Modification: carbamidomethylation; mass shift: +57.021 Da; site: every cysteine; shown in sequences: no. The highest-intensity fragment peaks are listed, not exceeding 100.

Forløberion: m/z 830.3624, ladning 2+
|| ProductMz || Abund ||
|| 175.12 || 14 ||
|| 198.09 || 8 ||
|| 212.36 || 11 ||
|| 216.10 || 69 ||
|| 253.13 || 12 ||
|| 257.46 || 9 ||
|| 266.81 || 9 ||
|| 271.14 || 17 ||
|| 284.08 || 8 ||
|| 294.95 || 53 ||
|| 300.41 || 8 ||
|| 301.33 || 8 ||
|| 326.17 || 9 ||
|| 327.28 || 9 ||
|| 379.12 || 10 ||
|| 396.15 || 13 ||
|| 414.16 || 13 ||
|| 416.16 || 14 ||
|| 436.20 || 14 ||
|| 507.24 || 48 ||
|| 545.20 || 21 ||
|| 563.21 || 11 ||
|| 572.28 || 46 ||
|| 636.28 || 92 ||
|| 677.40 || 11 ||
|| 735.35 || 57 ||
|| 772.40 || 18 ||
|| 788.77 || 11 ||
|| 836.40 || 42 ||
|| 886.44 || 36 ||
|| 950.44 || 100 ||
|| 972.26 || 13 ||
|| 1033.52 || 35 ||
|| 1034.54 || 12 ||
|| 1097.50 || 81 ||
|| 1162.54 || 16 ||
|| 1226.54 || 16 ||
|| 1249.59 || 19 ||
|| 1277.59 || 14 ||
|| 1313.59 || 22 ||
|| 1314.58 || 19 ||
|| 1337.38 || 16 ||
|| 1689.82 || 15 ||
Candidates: {"GGTMSEFNTVEANM[Oxidation]R": 0.99}
Modified residues: oxidation on M14 | Elemental formula: C66H106N20O26S2 | Precursor mass error: +4.5 ppm | Cleavages seen: 11 of 14 | Protein match: Glutamate--cysteine ligase catalytic subunit (GCLC, P48506) | Position in protein: 111-125 | Precursor neutral mass: 1658.710 Da | Residues the ladder does not order: G1-T3, N13-M14
Annotation: 175.12: y(1), 436.20: y(3), 507.24: y(4), 636.28: y(5), 735.35: y(6), 836.40: y(7), 950.44: y(8), 1097.50: y(9), 1226.54: y(10), 1313.59: y(11), 216.10: b(3), 563.21: b(6), 572.28: y(5)-CH4SO, 772.40: y(7)-CH4SO, 886.44: y(8)-CH4SO, 1033.52: y(9)-CH4SO, 1249.59: y(11)-CH4SO, 198.09: b(3)-H2O, 416.16: b(5)-H2O, 545.20: b(6)-H2O

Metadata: Species sampled: Homo sapiens. Fragmentation used: HCD.